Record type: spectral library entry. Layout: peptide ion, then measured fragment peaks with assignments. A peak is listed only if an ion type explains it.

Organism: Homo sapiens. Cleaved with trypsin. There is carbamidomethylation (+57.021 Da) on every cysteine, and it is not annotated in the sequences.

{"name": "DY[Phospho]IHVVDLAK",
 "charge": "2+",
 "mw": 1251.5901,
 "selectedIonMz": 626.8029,
 "Mz": [331.072, 331.235, 447.772, 472.153, 609.207, 617.801, 644.401, 680.278, 708.280, 781.457, 807.343, 894.376, 922.371, 1035.459, 1252.595],
 "RelativeIntensity": [57, 75, 31, 31, 109, 46, 27, 29, 48, 118, 19, 23, 48, 39, 1000],
 "ion": ["a2", "y3", "y8++", "b3", "b4", "precursor-H2O++", "y6", "a5", "b5", "y7", "b6", "a7", "b7", "b8", "precursor"]}
Probability: 0.99

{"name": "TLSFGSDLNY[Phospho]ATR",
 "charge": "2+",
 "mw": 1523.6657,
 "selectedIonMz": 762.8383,
 "Mz": [347.204, 431.229, 488.251, 506.265, 510.211, 575.283, 590.238, 646.760, 655.775, 703.313, 704.287, 712.318, 800.328, 817.356, 914.382, 932.387, 1019.414, 1076.440, 1223.522, 1310.540, 1524.671],
 "RelativeIntensity": [113, 194, 152, 87, 117, 84, 86, 109, 639, 86, 121, 124, 81, 223, 89, 363, 255, 1000, 152, 461, 955],
 "ion": ["y3", "b4-H2O", "b5-H2O", "b5", "y8++", "b6-H2O", "y4", "y11-H2O++", "y11++", "y12-H2O++", "y5", "y12++", "y6-NH3", "y6", "y7-H2O", "y7", "y8", "y9", "y10", "y11", "precursor"]}
Probability: 0.99